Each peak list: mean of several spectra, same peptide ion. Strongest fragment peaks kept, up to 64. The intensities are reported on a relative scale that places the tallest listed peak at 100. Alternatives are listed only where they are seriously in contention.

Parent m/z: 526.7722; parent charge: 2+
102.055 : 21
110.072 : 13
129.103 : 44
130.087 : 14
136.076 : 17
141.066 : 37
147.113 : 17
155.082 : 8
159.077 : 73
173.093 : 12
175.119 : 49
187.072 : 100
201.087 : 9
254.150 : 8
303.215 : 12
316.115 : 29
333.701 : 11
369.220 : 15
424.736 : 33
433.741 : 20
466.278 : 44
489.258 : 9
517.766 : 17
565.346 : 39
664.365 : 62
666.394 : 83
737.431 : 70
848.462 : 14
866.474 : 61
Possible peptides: {"GEEATVYKR": "99%"}
Formula: C45H73N13O16
Monoisotopic mass: 1051.5298 Da
Cleavages seen: 7 of 8
Residues the ladder does not order: G1-E2
Peak identities:
102.055: imm(E)
136.076: imm(Y)
155.082: internal AT-H2O
159.077: a(2)
173.093: internal AT
175.119: y(1)
187.072: b(2)
201.087: internal EA
303.215: y(2)
316.115: b(3)
333.701: y(5)^2
369.220: y(6)^2
424.736: y(7)-H2O^2
433.741: y(7)^2
466.278: y(3)
489.258: y(8)-H2O^2
517.766: precursor-H2O^2
565.346: y(4)
666.394: y(5)
737.431: y(6)
848.462: y(7)-H2O
866.474: y(7)

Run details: The sample derives from Escherichia coli. Which fragmentation method? HCD.